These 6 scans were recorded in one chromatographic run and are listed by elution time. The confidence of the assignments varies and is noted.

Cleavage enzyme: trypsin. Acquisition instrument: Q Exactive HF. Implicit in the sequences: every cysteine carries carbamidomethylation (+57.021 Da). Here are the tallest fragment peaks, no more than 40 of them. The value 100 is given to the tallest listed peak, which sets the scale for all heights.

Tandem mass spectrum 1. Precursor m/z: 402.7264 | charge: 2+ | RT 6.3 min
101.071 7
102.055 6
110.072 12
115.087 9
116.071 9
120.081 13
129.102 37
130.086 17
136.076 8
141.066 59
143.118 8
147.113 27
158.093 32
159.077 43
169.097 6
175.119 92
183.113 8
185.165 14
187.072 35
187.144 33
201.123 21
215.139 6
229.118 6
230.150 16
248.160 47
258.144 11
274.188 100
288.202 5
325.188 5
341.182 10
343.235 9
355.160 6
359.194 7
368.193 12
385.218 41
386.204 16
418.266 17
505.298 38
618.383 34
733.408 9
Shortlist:
* ADLSGITK: very likely, 95%
Modified residues: none; Formula: C34H61N9O13; Measured neutral mass: 803.438 Da; Order not fixed by the main ion series: G5-I6
Fragment matches: 129.102 -> y1-H2O, 130.086 -> y1-NH3, 147.113 -> y1, 159.077 -> a2, 187.072 -> b2, 201.123 -> y4-NH3(2+), 230.150 -> y2-H2O, 248.160 -> y2, 258.144 -> int. LSG, 343.235 -> y3-H2O, 359.194 -> int. SGIT, 418.266 -> y4, 505.298 -> y5, 618.383 -> y6, 733.408 -> y7

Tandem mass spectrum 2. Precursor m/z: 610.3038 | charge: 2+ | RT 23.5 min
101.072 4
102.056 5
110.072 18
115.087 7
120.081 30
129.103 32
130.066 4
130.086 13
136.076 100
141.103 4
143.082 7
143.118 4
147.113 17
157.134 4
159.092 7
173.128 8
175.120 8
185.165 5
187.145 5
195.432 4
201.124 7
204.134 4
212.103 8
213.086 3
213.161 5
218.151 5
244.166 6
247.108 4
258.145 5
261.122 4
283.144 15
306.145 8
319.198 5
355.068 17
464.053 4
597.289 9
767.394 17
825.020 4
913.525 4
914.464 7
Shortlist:
* AAYFGIYDTAK: very likely, 95%
Modified residues: none; Formula: C58H82N12O17; Measured neutral mass: 1218.593 Da; Order not fixed by the main ion series: G5-I6, Y7-D8
Fragment matches: 115.087 -> a2, 120.081 -> Imm-F, 129.103 -> y1-H2O, 130.086 -> y1-NH3, 136.076 -> Imm-Y, 143.082 -> b2, 147.113 -> y1, 201.124 -> y2-NH3, 218.151 -> y2, 306.145 -> b3, 319.198 -> y3, 597.289 -> y5, 767.394 -> y7, 914.464 -> y8

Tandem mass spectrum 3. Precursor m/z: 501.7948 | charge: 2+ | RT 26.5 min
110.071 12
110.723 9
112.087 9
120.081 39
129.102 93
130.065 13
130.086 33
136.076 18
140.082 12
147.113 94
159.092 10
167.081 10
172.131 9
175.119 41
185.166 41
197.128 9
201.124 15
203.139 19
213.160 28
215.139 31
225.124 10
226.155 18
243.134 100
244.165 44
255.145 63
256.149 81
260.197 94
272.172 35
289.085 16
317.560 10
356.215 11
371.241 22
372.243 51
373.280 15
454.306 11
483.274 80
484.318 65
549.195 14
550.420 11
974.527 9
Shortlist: not identified
Measured neutral mass: 1001.575 Da

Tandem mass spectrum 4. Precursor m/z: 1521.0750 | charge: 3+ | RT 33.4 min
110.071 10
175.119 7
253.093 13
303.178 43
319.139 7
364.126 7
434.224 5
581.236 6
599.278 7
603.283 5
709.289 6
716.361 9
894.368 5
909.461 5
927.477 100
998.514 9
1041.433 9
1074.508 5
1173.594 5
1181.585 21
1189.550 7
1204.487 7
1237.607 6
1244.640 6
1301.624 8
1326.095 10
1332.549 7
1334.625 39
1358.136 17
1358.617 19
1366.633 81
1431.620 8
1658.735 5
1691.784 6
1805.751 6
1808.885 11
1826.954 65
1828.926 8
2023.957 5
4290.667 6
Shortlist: no reliable match
Measured neutral mass: 4560.203 Da

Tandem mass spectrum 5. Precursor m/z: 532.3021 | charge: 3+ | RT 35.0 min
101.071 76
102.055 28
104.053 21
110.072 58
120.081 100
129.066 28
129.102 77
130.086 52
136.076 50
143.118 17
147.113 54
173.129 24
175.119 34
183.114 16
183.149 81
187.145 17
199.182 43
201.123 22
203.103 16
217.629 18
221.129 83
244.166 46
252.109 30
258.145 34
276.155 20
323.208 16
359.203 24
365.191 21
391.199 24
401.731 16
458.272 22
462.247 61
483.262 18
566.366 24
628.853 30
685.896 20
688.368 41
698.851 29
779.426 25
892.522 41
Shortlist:
* GAPIGGHILNYLLEK: very likely, 90%
Modified residues: none; Formula: C74H119N19O20; Measured neutral mass: 1593.884 Da; Order not fixed by the main ion series: G1-A2, P3-I4, G5-I8, N10-L13
Fragment matches: 101.071 -> a2, 102.055 -> Imm-E, 110.072 -> Imm-H, 129.066 -> b2, 129.102 -> y1-H2O, 130.086 -> y1-NH3, 136.076 -> Imm-Y, 147.113 -> y1, 252.109 -> int. GGH, 258.145 -> y2-H2O, 276.155 -> y2, 365.191 -> int. IGGH, 391.199 -> int. LNY, 462.247 -> int. PIGGH, 628.853 -> y11(2+), 779.426 -> y6, 892.522 -> y7

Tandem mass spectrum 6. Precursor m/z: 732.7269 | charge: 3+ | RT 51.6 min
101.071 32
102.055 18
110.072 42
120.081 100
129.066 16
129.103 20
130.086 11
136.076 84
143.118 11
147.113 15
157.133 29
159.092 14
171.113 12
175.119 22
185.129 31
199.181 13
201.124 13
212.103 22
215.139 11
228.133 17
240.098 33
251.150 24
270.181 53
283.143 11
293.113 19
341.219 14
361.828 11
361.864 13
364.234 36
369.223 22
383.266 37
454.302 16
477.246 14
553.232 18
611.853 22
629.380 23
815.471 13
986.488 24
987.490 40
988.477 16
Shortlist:
* VSFPVDSELPPNVSVFIPPR: toss-up, 55%
* another sequence or form: toss-up, 45%
Measured neutral mass: 2195.159 Da
Fragment matches: 102.055 -> Imm-E, 120.081 -> Imm-F, 175.119 -> y1, 369.223 -> y3, 611.853 -> y11(2+), 629.380 -> y5, 815.471 -> y7